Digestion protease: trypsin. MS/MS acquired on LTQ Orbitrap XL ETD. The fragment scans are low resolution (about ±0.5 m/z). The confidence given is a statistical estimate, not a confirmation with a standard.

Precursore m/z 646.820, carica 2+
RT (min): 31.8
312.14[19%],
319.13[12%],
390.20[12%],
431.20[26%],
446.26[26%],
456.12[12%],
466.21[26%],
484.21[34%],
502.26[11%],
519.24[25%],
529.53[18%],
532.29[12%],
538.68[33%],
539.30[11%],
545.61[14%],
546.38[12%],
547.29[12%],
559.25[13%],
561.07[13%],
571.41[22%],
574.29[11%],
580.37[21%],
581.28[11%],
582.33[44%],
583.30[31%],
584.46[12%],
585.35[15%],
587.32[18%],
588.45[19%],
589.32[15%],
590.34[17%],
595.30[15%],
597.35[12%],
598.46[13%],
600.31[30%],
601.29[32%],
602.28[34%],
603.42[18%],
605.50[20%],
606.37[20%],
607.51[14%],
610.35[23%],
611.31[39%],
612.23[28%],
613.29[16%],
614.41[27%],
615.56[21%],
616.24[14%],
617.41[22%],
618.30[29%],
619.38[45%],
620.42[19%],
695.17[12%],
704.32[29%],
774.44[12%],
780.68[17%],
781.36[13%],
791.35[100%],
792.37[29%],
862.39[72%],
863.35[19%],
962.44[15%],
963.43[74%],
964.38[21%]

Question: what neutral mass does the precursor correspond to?
Evaluating 2 × (m/z − 1.00728) gives 1291.625 Da.

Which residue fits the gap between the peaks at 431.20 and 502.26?
Gap of 71.06 observed, consistent with residue mass 71.04 for alanine (A).

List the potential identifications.
- DTLTASNAEATAK - confident

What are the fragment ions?
b3-H2O+: 312.14
y3+: 319.13
y4+: 390.20
b4+: 431.20
b5-H2O+: 484.21
b5+: 502.26
y5+: 519.24
y11++: 538.68
y6+: 590.34
y7+: 704.32
y8+: 791.35
y8+ iso1: 792.37
y9+: 862.39
y9+ iso1: 863.35
y10+: 963.43
y10+ iso1: 964.38